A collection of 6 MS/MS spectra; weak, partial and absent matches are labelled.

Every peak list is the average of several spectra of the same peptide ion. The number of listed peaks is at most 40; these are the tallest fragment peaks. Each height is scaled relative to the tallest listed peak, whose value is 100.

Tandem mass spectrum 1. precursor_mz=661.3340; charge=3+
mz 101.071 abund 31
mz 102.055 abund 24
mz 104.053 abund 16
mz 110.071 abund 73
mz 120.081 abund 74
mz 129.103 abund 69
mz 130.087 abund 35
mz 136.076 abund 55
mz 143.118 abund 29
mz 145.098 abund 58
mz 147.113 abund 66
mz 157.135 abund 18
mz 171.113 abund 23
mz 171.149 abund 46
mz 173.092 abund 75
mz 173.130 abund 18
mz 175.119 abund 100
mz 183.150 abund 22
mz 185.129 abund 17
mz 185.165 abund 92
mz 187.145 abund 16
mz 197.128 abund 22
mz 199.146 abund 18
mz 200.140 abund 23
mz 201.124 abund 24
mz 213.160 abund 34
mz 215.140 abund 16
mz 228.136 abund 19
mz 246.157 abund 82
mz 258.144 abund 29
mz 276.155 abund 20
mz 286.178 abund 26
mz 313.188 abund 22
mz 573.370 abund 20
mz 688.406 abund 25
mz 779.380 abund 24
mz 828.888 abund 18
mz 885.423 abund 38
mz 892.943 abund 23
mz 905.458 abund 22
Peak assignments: 147.113 is y1 +K; 276.155 is y2 +E; 905.458 is y17^2+; 173.092 is b2 +TA; 286.178 is b3 +L; 129.103 is y1-18; 130.087 is y1-17; 258.144 is y2-18; 145.098 is a2; 101.071 is immonium Q; 102.055 is immonium E; 104.053 is immonium M
Best hit: TALVM[+15.9949]GSASPQDLVQAVEK with a sodium ion in place of a proton (+21.982 Da); the site is not settled
Match confidence: 0.60
Lower-ranked matches: another sequence or form, probability 0.40

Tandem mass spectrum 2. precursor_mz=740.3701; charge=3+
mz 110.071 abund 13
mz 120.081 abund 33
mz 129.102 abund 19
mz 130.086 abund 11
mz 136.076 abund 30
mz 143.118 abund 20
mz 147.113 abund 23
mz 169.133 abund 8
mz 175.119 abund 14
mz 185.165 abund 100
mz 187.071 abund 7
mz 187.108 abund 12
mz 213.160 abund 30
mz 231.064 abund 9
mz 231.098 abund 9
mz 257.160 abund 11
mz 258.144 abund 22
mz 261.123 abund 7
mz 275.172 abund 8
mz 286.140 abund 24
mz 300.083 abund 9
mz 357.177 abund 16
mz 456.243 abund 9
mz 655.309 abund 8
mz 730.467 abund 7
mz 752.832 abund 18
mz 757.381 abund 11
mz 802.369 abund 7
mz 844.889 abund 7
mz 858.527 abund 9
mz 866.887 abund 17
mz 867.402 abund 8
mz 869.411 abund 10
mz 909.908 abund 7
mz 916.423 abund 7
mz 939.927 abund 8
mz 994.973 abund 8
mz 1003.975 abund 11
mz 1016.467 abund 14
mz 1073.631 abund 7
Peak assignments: 147.113 is y1 +K; 275.172 is y2 +Q; 757.381 is y13^2+; 1003.975 is y18^2+; 213.160 is b2 +IV; 129.102 is y1-18; 130.086 is y1-17; 257.160 is y2-18; 258.144 is y2-17; 994.973 is y18-18^2+; 185.165 is a2; 357.177 is int IDQ; 110.071 is immonium H
Best hit: IVGIDAVVLSTQHSEEIDQK, carrying a potassium ion in place of a proton (+37.956 Da) at an undetermined site
Match confidence: 0.60
Lower-ranked matches: another sequence or form, probability 0.40

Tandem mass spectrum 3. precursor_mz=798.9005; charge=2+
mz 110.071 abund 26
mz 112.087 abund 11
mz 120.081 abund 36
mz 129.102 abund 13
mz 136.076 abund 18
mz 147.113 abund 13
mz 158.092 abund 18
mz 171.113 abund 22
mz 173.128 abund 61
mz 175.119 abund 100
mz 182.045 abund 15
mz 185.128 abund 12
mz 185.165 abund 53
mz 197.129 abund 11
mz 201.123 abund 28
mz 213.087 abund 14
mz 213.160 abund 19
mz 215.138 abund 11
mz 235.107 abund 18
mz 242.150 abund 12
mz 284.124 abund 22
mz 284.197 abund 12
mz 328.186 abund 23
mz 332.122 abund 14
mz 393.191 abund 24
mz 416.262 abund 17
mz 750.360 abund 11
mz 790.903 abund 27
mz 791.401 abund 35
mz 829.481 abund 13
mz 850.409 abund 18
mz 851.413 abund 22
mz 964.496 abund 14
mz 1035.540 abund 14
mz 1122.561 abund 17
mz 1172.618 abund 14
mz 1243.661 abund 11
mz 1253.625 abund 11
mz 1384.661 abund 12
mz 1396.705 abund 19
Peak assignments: 175.119 is y1 +R; 393.191 is y3 +MS; 850.409 is y8; 213.160 is b2 +LV; 328.186 is b3 +D; 158.092 is y1-17; 185.165 is a2; 242.150 is int AGL; 112.087 is immonium R-17; 120.081 is immonium F
Best hit: LVDF[+0.9840]SALTAGLDMSR
Match confidence: 0.90
Lower-ranked matches: none
Cleavages seen: 5 of 14
Source protein: Nicotinate phosphoribosyltransferase (pncB, P18133)
Order taken from the database: L1-V2, F4-L7, T8-D12, M13-S14

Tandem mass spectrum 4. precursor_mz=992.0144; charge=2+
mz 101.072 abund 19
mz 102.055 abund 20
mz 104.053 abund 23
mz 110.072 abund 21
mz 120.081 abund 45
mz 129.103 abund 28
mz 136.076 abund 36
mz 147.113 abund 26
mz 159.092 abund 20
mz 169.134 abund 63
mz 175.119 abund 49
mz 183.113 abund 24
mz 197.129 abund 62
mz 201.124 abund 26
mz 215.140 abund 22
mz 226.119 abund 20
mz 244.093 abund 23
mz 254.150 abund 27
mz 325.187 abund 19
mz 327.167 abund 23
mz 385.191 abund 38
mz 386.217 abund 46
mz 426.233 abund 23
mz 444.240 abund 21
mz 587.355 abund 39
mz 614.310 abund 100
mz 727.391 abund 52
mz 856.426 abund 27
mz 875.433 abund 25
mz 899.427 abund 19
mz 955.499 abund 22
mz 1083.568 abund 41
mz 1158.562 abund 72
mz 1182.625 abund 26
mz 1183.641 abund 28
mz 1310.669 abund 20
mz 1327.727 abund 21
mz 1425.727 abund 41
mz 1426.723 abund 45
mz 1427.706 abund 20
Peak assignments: 175.119 is y1 +R; 386.217 is y3 +PN; 614.310 is y5 +PM; 727.391 is y6 +L; 856.426 is y7 +E; 955.499 is y8 +V; 1083.568 is y9 +Q; 1182.625 is y10 +V; 1426.723 is y12 +DQ[+0.9840]; 201.124 is b2 +VT; 444.240 is b5 +ATA; 183.113 is b2-18; 254.150 is b3-18; 426.233 is b5-18; 101.072 is immonium Q; 102.055 is immonium E; 104.053 is immonium M; 1183.641 is y10 isotope; 1427.706 is y12 isotope
Best hit: VTATAIDQ[+0.9840]VQVELPMPNR
Match confidence: 0.98
Lower-ranked matches: none
Cleavages seen: 11 of 17
Source protein: Maltose/maltodextrin import ATP-binding protein MalK (malK, P68187)
Order taken from the database: V1-T2, A3-A5, D7-Q8, P14-M15, P16-N17

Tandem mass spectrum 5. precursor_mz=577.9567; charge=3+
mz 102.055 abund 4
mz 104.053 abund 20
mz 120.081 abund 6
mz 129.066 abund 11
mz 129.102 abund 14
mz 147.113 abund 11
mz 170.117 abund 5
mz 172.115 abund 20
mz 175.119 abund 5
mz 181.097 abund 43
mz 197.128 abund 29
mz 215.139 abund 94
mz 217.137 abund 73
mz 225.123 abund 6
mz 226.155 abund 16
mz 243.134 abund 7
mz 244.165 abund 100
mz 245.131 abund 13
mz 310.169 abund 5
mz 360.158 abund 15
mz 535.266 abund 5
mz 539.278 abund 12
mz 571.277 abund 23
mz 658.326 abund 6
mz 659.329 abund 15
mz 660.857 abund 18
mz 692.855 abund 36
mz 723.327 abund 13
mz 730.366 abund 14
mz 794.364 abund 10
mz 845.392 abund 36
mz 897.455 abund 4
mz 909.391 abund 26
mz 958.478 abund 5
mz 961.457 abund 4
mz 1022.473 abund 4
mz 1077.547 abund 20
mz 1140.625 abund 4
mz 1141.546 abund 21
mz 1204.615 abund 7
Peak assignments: 147.113 is y1 +K; 244.165 is y2 +P; 1204.615 is y10; 243.134 is b2 +EI; 129.102 is y1-18; 226.155 is y2-18; 1140.625 is y10-64; 225.123 is b2-18; 102.055 is a1; 215.139 is a2; 539.278 is int PM[+57.0215]RP; 104.053 is immonium M; 120.081 is immonium F
Best hit: EIPM[+57.0215]RPGQLFM[+15.9949]DPK
Match confidence: 0.80
Lower-ranked matches: [+57.0215]-EIPMRPGQLFM[+15.9949]DPK, probability 0.05; another sequence or form, probability 0.15
Positional isomers that this scan does not fully resolve.

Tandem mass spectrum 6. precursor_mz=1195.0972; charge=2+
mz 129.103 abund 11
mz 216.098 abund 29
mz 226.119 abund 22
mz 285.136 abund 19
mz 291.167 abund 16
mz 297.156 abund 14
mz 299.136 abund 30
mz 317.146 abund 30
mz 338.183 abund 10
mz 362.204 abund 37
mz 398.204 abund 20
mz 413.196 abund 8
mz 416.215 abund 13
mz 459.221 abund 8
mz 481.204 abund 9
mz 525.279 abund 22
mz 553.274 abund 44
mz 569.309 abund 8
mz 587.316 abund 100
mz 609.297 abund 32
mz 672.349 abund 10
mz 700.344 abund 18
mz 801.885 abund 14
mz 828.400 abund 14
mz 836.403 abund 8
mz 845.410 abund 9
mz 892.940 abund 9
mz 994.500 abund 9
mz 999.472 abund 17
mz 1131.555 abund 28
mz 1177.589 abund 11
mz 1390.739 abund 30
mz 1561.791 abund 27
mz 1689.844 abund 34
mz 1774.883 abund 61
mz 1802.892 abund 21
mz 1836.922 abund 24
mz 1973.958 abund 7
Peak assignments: 609.297 is y6; 994.500 is y10; 1390.739 is y14; 1561.791 is y16 +GN; 1689.844 is y17 +Q; 1836.922 is y18 +F; 1973.958 is y19 +H; 216.098 is b2 +SQ; 317.146 is b3 +T; 416.215 is b4 +V; 553.274 is b5 +H; 700.344 is b6 +F; 828.400 is b7 +Q; 999.472 is b9 +GN; 299.136 is b3-18; 398.204 is b4-18; 1177.589 is b11-18; 525.279 is a5; 672.349 is a6; 226.119 is int PQ; 285.136 is int HF; 297.156 is int PQA; 338.183 is int TVH; 413.196 is int HFQ
Best hit: SQTVHFQGNPVTVANSIPQAGSK and a sodium ion in place of a proton (+21.982 Da), position not fixed by the fragments
Match confidence: 0.90
Lower-ranked matches: none
Source protein: Thiol peroxidase (tpx, P0A862)

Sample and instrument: The sample originates from Escherichia coli. Ions fragmented via HCD.